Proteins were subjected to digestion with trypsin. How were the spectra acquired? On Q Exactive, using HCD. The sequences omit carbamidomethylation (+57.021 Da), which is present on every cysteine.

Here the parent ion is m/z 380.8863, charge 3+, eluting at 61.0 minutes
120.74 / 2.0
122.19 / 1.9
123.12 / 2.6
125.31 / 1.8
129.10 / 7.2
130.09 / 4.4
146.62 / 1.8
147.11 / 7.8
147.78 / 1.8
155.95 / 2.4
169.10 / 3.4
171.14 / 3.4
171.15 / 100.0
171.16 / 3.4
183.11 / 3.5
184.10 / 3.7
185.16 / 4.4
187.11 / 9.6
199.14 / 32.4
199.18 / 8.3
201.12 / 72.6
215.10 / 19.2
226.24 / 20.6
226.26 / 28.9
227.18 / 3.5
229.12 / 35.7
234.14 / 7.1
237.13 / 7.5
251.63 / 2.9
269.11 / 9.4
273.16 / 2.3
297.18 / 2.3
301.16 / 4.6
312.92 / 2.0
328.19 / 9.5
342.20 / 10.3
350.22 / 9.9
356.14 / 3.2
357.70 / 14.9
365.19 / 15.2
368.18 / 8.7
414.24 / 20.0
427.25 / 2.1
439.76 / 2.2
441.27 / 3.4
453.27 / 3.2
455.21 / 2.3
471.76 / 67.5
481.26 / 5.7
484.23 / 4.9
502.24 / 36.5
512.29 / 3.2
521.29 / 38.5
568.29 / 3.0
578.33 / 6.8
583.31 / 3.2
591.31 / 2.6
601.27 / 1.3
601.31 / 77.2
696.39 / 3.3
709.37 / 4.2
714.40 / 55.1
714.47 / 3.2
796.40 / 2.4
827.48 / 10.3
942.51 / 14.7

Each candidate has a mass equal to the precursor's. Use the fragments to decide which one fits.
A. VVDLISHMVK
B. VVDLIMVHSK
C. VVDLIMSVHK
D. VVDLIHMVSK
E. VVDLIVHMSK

Selected: E, VVDLIVHMSK. In terms of matched b and y ions, the counts are 12 for A, 13 for B, 12 for C, 13 for D and 16 for E.

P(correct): 0.99
Identified fragments: 129.10 [y1-H2O+] | 130.09 [y1-NH3+] | 147.11 [y1+] | 171.15 [a2+] | 187.11 [int(VD-CO)] | 199.14 [b2+] | 199.18 [int(LI-CO)] | 201.12 [int(DL-CO)] | 215.10 [int(VD)] | 227.18 [int(LI)] | 229.12 [int(DL)] | 234.14 [y2+] | 237.13 [int(VH)] | 251.63 [y4++] | 269.11 [int(HM)] | 301.16 [y5++] | 328.19 [int(VDL)] | 342.20 [int(DLI)] | 350.22 [int(IVH)] | 356.14 [int(HMS)] | 357.70 [y6++] | 365.19 [y3+] | 368.18 [int(VHM)] | 414.24 [y7++] | 427.25 [b4+] | 441.27 [int(VDLI)] | 455.21 [int(VHMS)] | 471.76 [y8++] | 481.26 [int(IVHM)] | 484.23 [y4-H2O+] | 502.24 [y4+] | 512.29 [y9-H2O++] | 521.29 [y9++] | 583.31 [y5-H2O+] | 601.31 [y5+] | 696.39 [y6-H2O+] | 714.40 [y6+] | 827.48 [y7+] | 942.51 [y8+]